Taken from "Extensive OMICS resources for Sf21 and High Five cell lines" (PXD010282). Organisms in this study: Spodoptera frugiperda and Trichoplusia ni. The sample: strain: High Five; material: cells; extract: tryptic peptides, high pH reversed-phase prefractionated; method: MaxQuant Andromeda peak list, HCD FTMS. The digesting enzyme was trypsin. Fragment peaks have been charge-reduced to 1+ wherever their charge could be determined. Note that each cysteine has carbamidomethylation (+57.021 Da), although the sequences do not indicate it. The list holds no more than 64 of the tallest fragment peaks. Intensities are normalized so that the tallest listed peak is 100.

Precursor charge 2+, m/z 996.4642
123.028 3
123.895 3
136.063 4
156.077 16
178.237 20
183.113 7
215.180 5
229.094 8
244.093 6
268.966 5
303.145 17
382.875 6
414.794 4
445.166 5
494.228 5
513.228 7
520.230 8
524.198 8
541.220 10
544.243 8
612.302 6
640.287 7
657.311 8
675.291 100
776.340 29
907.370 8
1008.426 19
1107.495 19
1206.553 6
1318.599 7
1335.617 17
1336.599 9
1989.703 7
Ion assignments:
* 156.08 = y1
* 183.11 = b2-H2O
* 229.09 = internal NN
* 244.09 = internal EN
* 303.15 = y2
* 445.17 = internal SENN
* 541.22 = b5-NH3
* 640.29 = b6-NH3
* 657.31 = b6
* 675.29 = y6
* 776.34 = y7
* 907.37 = y8
* 1008.43 = y9
* 1107.50 = y10
* 1206.55 = y11
* 1335.62 = y12
Candidate peptides:
* LSENNVEVVTMTPGSMFH 99%
Elemental formula: C85H134N22O29S2
Intensity explained: 71%
Residues the ladder does not order: L1-V6, P13-M16